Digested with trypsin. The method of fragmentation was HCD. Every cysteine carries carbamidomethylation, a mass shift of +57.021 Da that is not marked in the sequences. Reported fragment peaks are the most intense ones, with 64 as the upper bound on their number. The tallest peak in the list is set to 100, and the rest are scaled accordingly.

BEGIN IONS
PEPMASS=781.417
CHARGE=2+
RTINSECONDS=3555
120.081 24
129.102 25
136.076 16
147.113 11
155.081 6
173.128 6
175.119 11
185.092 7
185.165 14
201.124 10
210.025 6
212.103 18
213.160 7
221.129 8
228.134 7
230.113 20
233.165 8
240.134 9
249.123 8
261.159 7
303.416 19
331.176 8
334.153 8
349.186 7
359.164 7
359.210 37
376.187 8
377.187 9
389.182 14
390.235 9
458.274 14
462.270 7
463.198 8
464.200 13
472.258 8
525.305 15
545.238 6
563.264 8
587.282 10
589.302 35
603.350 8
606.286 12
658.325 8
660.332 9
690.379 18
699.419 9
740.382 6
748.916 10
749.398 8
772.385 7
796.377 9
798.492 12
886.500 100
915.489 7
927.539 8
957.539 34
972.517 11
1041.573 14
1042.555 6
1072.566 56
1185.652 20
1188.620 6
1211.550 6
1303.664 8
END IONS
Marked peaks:
147.113 y1 +K
390.235 y4 +TAA
603.350 y7 +GGV
690.379 y8 +S
886.500 y10 +PV
957.539 y11 +A
1072.566 y12 +D
1185.652 y13 +L
230.113 b3 +GAT
377.187 b4 +F
129.102 y1-H2O
201.124 y2-NH3
212.103 b3-H2O
472.258 b5-H2O
587.282 b6-H2O
658.325 b7-H2O
349.186 a4
221.129 TF-CO internal
233.165 FL-CO internal
249.123 TF internal
261.159 FL internal
376.187 FLD internal
120.081 imm. F
Possible sequences:
  GATFLDAPVSGGVTAAK, 99%
Modified residues: none; Molecular formula: C69H112N18O23; Monoisotopic mass: 1560.8148 Da; Share of listed intensity explained: 50%; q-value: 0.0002
Probable second peptide in the scan: GTVDFNEVQIVPSR (2+), giving y1 175.119, y4 458.274, y6 699.419, y9 1041.573, y11 1303.664